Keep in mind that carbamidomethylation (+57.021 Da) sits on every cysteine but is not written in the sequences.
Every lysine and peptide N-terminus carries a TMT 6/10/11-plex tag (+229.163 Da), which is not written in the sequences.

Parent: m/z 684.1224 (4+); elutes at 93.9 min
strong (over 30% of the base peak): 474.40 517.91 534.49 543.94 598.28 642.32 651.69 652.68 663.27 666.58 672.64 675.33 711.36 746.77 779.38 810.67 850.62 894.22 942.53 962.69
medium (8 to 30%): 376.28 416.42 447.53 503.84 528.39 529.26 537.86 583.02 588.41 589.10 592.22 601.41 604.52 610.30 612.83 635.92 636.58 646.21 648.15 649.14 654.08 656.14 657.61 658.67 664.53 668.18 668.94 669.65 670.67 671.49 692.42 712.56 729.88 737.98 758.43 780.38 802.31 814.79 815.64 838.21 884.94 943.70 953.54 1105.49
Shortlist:
#1 LVGVLVHSGQASGGHYYSYIIQR	0.99
Elemental formula: C122[13C]4H194N33[15N]O34
Theoretical neutral mass: 2732.4601 Da
Precursor error: +0.1 ppm
Bonds covered: 11 of 22
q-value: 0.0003
Precursor neutral mass: 2732.460 Da
Fragment annotation:
b7^2 474.40
b8^2 517.91
b15^3 543.94
b4 598.28
b10^2 610.30
b17^3 652.68
y5 692.42
b5 711.36
b14^2 746.77
y6 779.38
y6 iso1 780.38
b6 810.67
b15^2 814.79
y15^2 850.62
y16^2 894.22
y7 942.53
y7 iso1 943.70
y17^2 962.69
y8 1105.49

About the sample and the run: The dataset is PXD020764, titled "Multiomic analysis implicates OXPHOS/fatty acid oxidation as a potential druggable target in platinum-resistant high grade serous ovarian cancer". Organism: Homo sapiens. Experimental condition: material: cells; health: high grade serous ovarian cancer; extract: acetyl-lysine peptide enrichment (acetylome); multiplexed conditions: cell line pairs (platinum-sensitive and resistant), carboplatin 8 h, 24 h or vehicle, plus bridge channel. The peptides come from proteins digested with trypsin. Fragmentation by CID; spectra measured on Orbitrap Fusion. Fragment m/z values are accurate only to about 0.5.